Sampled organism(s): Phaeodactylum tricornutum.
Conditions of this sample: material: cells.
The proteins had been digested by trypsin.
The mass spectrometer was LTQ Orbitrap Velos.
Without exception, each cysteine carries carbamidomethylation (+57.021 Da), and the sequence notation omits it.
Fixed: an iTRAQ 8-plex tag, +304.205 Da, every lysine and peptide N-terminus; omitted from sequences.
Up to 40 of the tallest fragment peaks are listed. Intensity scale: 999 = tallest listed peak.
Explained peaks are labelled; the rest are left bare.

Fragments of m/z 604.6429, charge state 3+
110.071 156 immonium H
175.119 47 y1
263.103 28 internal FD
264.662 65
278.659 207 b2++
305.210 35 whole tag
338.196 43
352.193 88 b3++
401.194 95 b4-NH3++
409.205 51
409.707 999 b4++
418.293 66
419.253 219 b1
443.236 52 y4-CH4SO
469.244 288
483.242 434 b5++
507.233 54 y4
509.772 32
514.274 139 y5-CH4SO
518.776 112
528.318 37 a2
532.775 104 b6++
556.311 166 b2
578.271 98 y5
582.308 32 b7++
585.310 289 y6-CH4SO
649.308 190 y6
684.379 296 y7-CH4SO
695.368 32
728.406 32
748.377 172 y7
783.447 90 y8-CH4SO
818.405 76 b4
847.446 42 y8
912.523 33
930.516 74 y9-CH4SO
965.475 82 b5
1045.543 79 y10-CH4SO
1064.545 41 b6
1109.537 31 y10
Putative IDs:
- NHFDFVVAAANM[+15.9949]R - 99%
Monoisotopic mass: 1810.9091 Da
Matched intensity: 85%
Bonds covered: 10 of 12
Protein's organism: Phaeodactylum tricornutum
Observed mass: 1810.907 Da
Order taken from the database: A10-M12